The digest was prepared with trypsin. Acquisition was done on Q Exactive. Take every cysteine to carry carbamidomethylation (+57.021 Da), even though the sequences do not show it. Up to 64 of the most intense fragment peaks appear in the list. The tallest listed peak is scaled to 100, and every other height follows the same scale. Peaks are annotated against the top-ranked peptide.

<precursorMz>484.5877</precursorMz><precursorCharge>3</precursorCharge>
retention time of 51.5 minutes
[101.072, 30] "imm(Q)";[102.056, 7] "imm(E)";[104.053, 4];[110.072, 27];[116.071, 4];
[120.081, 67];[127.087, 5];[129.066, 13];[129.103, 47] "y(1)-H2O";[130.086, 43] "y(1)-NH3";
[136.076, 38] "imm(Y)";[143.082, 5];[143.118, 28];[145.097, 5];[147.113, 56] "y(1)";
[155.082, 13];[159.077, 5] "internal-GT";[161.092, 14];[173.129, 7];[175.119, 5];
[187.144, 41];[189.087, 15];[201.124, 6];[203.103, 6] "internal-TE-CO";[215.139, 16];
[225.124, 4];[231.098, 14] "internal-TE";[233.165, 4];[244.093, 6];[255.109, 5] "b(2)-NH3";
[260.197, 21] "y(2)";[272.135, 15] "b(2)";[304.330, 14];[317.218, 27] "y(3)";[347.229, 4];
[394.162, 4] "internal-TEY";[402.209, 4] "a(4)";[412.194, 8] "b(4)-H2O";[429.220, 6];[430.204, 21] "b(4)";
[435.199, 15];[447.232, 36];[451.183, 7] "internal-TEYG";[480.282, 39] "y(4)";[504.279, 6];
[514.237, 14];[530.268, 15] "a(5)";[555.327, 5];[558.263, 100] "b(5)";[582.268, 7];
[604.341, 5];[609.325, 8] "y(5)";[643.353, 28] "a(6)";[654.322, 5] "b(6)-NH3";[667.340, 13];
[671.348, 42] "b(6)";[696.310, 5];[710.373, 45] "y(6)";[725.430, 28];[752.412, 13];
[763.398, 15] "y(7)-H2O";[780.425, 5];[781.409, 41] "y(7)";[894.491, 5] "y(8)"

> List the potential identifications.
{"DRGTQLATEYGIK": "secure, 99%"}

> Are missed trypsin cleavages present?
1 missed: after R2.

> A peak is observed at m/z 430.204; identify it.
m/z 430.204: b(4), the first 4 residues (DRGT), charge 1+.

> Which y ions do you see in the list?
y1, y2, y3, y4, y5, y6, y7 and y8.

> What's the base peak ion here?
It is b(5) at m/z 558.263: the first 5 residues (DRGTQ), charge 1+.